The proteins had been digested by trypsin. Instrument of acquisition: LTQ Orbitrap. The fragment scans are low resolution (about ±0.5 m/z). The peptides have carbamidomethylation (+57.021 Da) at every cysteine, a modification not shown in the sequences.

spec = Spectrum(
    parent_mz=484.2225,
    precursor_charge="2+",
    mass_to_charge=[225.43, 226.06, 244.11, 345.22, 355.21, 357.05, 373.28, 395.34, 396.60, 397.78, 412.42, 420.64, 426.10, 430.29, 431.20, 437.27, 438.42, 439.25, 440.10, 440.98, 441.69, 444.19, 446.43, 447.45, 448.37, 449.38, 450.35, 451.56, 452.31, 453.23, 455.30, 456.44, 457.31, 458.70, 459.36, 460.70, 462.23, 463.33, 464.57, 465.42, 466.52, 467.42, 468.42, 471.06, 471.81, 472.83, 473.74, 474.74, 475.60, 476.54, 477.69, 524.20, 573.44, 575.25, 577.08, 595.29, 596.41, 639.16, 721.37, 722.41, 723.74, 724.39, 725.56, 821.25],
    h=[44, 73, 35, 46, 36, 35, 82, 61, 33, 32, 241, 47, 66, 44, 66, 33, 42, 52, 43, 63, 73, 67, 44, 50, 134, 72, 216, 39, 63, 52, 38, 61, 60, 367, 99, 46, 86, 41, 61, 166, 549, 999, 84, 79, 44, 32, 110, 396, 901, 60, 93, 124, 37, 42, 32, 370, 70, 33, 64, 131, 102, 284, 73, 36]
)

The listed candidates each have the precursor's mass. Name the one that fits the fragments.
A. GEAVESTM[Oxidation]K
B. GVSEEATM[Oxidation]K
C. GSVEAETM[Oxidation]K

(C)
For the b and y ions, the match counts are 6 for A, 9 for B and 11 for C.

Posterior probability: 0.99
Interpreted peaks: 475.60 is p-H2O++, 595.29 is y5+, 724.39 is y6+, 412.42 is y7++, 524.20 is y4+, 373.28 is b4+, 725.56 is y6+ iso1, 226.06 is b3-H2O+, 596.41 is y5+ iso1, 444.19 is b5+, 395.34 is y3+, 355.21 is b4-H2O+, 821.25 is b8+, 244.11 is b3+